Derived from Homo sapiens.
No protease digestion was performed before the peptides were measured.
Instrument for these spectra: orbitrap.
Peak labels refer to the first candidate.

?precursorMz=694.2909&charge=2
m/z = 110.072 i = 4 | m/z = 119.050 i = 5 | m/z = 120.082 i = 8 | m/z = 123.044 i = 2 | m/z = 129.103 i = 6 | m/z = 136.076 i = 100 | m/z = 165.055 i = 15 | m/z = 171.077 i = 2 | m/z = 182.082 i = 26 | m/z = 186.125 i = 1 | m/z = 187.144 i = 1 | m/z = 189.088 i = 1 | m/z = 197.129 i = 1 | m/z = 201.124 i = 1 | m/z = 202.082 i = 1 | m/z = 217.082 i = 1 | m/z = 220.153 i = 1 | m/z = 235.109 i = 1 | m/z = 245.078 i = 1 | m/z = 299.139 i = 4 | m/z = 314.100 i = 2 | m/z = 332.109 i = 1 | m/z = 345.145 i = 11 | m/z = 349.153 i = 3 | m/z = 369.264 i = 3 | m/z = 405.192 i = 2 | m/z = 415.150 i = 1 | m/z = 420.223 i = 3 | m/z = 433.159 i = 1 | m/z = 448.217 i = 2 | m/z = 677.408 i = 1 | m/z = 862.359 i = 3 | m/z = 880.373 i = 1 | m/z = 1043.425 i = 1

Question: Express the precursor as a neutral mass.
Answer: 1386.567 Da, i.e. (m/z − 1.00728) × 2.

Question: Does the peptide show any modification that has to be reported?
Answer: No, none to report.

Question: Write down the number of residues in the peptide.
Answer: Residue count: 11.

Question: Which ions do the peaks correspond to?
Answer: {"182.082": "y1 +Y", "345.145": "y2 +Y", "235.109": "b2 +FS", "349.153": "b3 +N", "448.217": "b4 +V", "880.373": "b8", "1043.425": "b9 +Y", "862.359": "b8-18", "420.223": "a4", "189.088": "internal TD-28", "201.124": "internal VT", "202.082": "internal SN", "217.082": "internal TD", "314.100": "internal TDD-18", "332.109": "internal TDD", "433.159": "internal TDDT", "120.082": "immonium F", "136.076": "immonium Y"}

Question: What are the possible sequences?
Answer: FSNVTDDTYYY (prob. 99%)

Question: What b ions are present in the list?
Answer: b2, b3, b4, b8 and b9.

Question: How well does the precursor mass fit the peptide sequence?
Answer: Taking 694.2881 as the calculated m/z, the error equals +4.1 ppm.

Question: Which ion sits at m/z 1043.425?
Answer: The peak at m/z 1043.425 comes from b9, that is, the first 9 residues (FSNVTDDTY), charge 1+.

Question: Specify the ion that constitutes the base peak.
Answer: What appears at m/z 136.076 is immonium Y, namely the immonium ion of tyrosine.